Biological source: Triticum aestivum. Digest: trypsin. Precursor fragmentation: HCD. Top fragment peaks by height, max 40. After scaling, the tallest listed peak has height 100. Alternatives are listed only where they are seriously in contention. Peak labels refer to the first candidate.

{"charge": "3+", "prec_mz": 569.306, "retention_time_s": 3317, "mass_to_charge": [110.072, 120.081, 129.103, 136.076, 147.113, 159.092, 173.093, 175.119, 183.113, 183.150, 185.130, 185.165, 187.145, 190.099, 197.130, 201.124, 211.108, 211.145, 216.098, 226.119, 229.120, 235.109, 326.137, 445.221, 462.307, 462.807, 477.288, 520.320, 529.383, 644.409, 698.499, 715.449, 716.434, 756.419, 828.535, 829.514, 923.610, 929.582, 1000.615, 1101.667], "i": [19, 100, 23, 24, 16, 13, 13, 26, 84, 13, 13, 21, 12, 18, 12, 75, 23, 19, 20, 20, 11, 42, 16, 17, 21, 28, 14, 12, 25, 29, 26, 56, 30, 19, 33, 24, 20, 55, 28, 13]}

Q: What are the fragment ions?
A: 147.113 y1, 529.383 y4, 644.409 y5, 715.449 y6, 828.535 y7, 929.582 y8, 1000.615 y9, 1101.667 y10, 229.120 b2, 129.103 y1-H2O, 211.108 b2-H2O, 326.137 b3-H2O, 201.124 a2, 173.093 int. TA, 185.130 int. LA, 216.098 int. NT, 120.081 Imm-F

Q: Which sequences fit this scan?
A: EVDFNTATLADILRK - 99%

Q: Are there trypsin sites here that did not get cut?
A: Yes, 1; the enzyme did not cut after R14.

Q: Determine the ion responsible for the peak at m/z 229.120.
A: Peak m/z 229.120 -> b2: the first 2 residues (EV), charge 1+.